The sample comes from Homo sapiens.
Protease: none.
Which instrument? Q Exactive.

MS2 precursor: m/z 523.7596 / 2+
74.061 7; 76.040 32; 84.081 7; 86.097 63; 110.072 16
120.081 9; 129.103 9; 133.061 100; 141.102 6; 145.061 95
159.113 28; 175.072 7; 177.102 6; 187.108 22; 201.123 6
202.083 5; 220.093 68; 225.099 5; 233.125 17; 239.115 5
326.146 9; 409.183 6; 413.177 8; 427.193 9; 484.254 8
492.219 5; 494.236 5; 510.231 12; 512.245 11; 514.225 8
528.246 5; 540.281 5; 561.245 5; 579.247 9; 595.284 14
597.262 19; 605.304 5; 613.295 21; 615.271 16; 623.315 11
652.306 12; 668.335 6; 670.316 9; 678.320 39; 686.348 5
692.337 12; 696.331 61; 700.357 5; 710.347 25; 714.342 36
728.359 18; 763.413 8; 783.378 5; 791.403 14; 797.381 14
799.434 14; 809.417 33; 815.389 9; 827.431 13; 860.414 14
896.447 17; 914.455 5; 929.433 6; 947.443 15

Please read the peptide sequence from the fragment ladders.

For precursor m/z 523.7596 and charge 2+: neutral mass 1045.505 Da.

Here is the y series, read from the C-terminus and starting from water plus a proton (19.018):
y1 76.040: +57.022 = G
y2 133.061: +57.021 = G
y3 220.093: +87.032 = S
y(n) 860.414: +640.321 = an unread stretch
y(n) 947.443: +87.029 = S
From the last y ion to the whole peptide (MH+): 99.07 = V

For the b series, read from the N-terminus and start from a proton (1.007):
b2 187.108: +186.101 = a gap (could be S + V, in either order)
b(n) 512.245: +325.137 = an unread stretch
b(n) 613.295: +101.050 = T
b(n) 714.342: +101.047 = T
b(n) 827.431: +113.089 = L/I
b(n) 914.455: +87.024 = S
Subtract the last b ion from the whole peptide (MH+, less water): 114.05 = possibly N, or G + G

Result: VS[325.137]TTLSGG, incomplete where a mass is shown. Any L could be I.

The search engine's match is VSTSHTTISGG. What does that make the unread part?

Gap 325.137 -> TSH (325.139)
Calculated mass 1045.504 Da; observed 1045.505 Da.

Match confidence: confident
Peak assignments: 74.06 -> imm. T, 76.04 -> y1, 86.10 -> imm. L/I, 110.07 -> imm. H, 133.06 -> y2, 145.06 -> int. SG, 159.11 -> a2, 187.11 -> b2, 201.12 -> int. IS, 202.08 -> y3-H2O, 220.09 -> y3, 225.10 -> int. SH, 239.12 -> int. HT, 326.15 -> int. TSH, 413.18 -> int. STSH, 427.19 -> int. TSHT, 484.25 -> a5, 494.24 -> b5-H2O, 512.25 -> b5, 595.28 -> b6-H2O, 613.30 -> b6, 686.35 -> a7, 696.33 -> b7-H2O, 714.34 -> b7, 799.43 -> a8, 809.42 -> b8-H2O, 827.43 -> b8, 860.41 -> y9, 896.45 -> b9-H2O, 914.46 -> b9, 929.43 -> y10-H2O, 947.44 -> y10